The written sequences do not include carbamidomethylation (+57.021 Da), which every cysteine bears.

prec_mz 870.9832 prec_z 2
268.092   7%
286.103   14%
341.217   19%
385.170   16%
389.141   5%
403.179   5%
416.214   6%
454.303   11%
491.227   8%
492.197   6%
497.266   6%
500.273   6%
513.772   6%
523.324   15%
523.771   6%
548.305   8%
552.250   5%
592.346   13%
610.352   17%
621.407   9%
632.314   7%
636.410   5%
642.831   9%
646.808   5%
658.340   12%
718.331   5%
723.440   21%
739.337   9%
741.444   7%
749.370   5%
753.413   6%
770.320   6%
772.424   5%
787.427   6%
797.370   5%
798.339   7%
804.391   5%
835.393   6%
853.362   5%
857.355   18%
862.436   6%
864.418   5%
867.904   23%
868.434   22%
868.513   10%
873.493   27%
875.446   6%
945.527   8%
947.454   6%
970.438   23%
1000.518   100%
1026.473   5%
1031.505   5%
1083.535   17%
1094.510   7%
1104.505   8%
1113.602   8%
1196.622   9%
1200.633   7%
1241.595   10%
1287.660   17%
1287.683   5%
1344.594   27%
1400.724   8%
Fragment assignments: 341.217: b3, 454.303: b4, 523.324: b5-H2O, 548.305: y10-H2O++, 610.352: b6-H2O, 632.314: y5, 723.440: b7-H2O, 741.444: b7, 1000.518: y9, 1113.602: y10, 1200.633: y11, 1287.660: y12, 1400.724: y13
Interpretation: NLLLSSIPASINQQSR
Confidence: fairly high, 90%
Mods: none; Calculated mass: 1739.9530 Da; Precursor mass error: -0.7 ppm; Explained intensity: 34%; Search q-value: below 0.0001; Observed mass: 1739.952 Da

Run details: The biological source of the sample is Arabidopsis thaliana. Experimental condition: extract: IgG bead affinity purification, in-gel tryptic digest. Proteolytic enzyme: trypsin. The instrument used was maXis.